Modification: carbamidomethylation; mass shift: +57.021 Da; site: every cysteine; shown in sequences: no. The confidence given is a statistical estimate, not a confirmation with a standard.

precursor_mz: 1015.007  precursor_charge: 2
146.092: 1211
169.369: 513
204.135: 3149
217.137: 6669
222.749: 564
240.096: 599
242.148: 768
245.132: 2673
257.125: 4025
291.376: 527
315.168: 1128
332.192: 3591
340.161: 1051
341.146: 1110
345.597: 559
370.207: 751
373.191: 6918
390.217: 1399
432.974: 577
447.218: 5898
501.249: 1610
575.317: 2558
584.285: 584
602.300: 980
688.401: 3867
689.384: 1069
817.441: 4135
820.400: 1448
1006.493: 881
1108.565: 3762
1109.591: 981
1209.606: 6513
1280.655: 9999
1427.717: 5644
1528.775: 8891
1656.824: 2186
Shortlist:
* MLQQTFATYQELKDQGK, 0.99
Modifications: none | Calculated mass: 2027.9986 Da | Share of listed intensity explained: 90% | Cleavages seen: 13 of 16 | From protein: Muconolactone isomerase domain-containing protein (NVIE_002010, A0A060HC98)
Annotation: 204.14 y2, 217.14 a2, 242.15 internal-LQ, 245.13 b2, 257.13 internal-QQ, 315.17 y3-NH3, 332.19 y3, 370.21 internal-LQQ, 373.19 b3, 447.22 y4, 501.25 b4, 575.32 y5, 584.29 b5-H2O, 602.30 b5, 688.40 y6, 817.44 y7, 820.40 b7, 1006.49 prec-NH3²⁺, 1108.57 y9, 1209.61 y10, 1280.66 y11, 1427.72 y12, 1528.78 y13, 1656.82 y14

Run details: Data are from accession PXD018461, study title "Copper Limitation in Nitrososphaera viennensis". Taxon: Nitrososphaera viennensis EN76. The proteins had been digested by trypsin. Measured on Q Exactive Plus. Peaks come from MaxQuant's processed lists, in which most multiply charged fragments are given as 1+.